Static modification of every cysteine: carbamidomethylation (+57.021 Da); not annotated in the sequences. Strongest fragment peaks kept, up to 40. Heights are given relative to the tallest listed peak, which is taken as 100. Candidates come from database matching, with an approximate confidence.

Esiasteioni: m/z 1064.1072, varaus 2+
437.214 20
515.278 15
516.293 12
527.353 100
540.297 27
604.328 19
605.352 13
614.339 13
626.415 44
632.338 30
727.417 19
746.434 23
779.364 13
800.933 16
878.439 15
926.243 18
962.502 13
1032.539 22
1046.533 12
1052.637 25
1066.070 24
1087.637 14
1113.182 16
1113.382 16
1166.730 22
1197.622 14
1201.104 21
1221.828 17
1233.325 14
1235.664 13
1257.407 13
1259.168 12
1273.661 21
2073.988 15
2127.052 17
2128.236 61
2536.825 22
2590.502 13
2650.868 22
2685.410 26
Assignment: LGAGYGLLSEAELQVVPIIGK, 0.90
Chemical formula: C98H163N23O29
Calculated monoisotopic mass: 2126.1987 Da
Precursor error: +0.5 ppm
Intensity explained: 29%
Bond coverage: 5 of 20
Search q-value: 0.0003
From protein: Cdc42-interacting protein 4 (Trip10, Q8CJ53)
Organism: Mus musculus
Measured neutral mass: 2126.200 Da
Order not shown by the fragments: L1-L7, L8-E10, E12-V15, P17-K21
Labelled peaks: {"527.353": "y5", "614.339": "b7-H2O", "626.415": "y6", "632.338": "b7", "727.417": "b8-H2O", "1032.539": "b11", "1166.730": "y11"}

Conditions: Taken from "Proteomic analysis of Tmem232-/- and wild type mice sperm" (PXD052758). In terms of species, the sample is from Mus musculus. The sample: material: sperm from caudal epididymis; time: 8 weeks old; multiplexed genotypes: Tmem232 knockout and wild type. Cleaved with trypsin. Which instrument? timsTOF Pro. The software merged each recognised isotope cluster into one peak at charge 1.